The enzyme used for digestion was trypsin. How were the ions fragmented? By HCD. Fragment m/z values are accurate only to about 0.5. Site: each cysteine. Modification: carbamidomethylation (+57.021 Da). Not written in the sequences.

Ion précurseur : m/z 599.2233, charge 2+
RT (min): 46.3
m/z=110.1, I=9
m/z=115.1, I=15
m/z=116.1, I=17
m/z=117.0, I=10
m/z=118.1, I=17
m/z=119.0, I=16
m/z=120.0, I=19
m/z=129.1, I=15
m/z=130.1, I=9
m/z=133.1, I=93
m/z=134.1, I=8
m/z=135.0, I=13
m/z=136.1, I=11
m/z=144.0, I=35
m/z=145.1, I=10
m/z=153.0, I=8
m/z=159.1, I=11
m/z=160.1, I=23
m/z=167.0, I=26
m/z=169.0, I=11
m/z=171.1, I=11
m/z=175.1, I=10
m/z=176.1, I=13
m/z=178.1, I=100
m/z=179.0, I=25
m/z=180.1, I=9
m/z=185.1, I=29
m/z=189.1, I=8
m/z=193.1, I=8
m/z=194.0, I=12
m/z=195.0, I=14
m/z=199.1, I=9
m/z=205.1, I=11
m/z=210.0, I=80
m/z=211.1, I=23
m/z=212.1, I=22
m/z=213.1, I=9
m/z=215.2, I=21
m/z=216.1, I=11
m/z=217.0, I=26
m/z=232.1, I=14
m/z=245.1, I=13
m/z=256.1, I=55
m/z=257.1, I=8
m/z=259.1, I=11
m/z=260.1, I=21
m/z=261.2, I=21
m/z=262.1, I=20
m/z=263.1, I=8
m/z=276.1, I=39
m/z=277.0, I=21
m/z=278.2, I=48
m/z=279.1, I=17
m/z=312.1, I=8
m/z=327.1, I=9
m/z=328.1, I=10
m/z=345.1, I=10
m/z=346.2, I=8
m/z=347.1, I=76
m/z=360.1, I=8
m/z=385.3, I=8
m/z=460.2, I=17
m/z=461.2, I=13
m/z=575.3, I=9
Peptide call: DCALDEDTCV [high]
Modifications: only the fixed ones
Calculated mass: 1196.4326 Da
Precursor mass error: -0.4 ppm
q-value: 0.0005
Specificity: one end was not made by the enzyme
Residues whose order the peaks leave open: D1-C2, E6-T8
Peaks accounted for:
118.1 y1
260.1 y2-H2O
276.1 b2
278.2 y2
347.1 b3
460.2 b4
575.3 b5